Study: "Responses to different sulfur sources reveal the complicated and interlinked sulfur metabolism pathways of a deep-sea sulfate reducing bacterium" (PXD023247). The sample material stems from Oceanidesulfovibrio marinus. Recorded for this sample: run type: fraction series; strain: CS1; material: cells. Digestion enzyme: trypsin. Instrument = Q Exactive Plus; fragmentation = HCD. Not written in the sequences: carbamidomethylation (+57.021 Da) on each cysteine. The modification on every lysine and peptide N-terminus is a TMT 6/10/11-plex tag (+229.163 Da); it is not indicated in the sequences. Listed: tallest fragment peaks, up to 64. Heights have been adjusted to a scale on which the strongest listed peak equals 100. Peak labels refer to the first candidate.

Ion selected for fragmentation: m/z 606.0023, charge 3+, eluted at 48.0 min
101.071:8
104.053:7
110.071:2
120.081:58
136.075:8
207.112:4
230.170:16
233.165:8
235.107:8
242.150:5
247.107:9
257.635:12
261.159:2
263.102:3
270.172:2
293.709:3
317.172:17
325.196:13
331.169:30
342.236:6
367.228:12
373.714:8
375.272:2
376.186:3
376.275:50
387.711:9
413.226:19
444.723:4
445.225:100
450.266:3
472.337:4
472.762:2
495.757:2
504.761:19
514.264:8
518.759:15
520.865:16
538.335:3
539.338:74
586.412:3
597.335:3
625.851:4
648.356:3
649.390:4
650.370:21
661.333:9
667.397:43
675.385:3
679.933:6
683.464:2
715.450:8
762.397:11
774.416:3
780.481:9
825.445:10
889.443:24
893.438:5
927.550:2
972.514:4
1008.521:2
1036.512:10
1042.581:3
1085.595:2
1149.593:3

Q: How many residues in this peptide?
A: It has 10 residues.

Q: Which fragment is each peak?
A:
mz,ion
376.275,y1
539.338,y2
270.172,y2++
667.397,y3
780.481,y4
927.550,y5
1042.581,y6
367.228,b1
514.264,b2
257.635,b2++
661.333,b3
331.169,b3++
774.416,b4
387.711,b4++
889.443,b5
445.225,b5++
1036.512,b6
518.759,b6++
1149.593,b7
649.390,y3-H2O
650.370,y3-NH3
450.266,b2-CH4SO
597.335,b3-CH4SO
825.445,b5-CH4SO
972.514,b6-CH4SO
1085.595,b7-CH4SO
1008.521,a6
233.165,internal-FL-CO
235.107,internal-DF-CO
242.150,internal-LQ
261.159,internal-FL
263.102,internal-DF
376.186,internal-FLD
101.071,Q immonium
104.053,M immonium
110.071,H immonium
120.081,F immonium
136.075,Y immonium
230.170,tag ion

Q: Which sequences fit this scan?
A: {"HM(+15.99)FLDFLQYK": "secure"}